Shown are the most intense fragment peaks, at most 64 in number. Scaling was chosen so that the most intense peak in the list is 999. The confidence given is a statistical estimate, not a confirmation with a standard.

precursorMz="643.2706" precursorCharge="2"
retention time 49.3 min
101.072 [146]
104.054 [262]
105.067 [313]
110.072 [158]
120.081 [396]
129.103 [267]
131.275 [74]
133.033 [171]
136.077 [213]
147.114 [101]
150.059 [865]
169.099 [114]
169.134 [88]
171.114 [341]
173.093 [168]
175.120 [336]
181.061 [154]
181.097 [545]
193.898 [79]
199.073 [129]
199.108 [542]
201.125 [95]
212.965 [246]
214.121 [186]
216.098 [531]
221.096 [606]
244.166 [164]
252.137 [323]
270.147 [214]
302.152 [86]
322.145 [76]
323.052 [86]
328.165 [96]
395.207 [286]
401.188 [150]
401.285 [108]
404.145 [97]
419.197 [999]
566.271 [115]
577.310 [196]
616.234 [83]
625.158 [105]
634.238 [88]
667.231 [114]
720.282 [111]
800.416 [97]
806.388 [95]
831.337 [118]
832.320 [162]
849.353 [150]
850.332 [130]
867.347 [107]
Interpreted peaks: 150.06 (y1 +M) | 221.10 (y2 +A) | 322.15 (y3 +T) | 419.20 (y4 +P) | 566.27 (y5 +F) | 216.10 (b2 +SQ) | 720.28 (b7) | 867.35 (b8 +F) | 401.19 (y4-18) | 199.07 (b2-17) | 171.11 (int(PT-28)) | 173.09 (int(TA)) | 181.10 (int(PT-18)) | 199.11 (int(PT)) | 252.14 (int(PTA-18)) | 270.15 (int(PTA)) | 404.15 (int(SSND)) | 101.07 (Imm-Q) | 104.05 (Imm-M) | 120.08 (Imm-F)
Peptide: SQSSNDTFPTAM
Conf.: secure, 99%
PTMs: none
Molecular formula: C52H80N14O22S
Calculated monoisotopic mass: 1284.5292 Da
Bond coverage: 6 of 11
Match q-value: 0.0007
Source protein: Fumarate hydratase, mitochondrial (FH, Q148D3)
Protein's organism: Bos taurus
Residues whose order the peaks leave open: S1-Q2, S3-T7

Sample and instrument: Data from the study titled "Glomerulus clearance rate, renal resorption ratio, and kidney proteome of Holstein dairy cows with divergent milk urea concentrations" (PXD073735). The sample under study is from Bos taurus. Recorded for this sample: strain: German Holstein; material: kidney cortex and medulla; medium: total mixed ration, 15% crude protein. Protease used: trypsin. The data come from Q Exactive HF.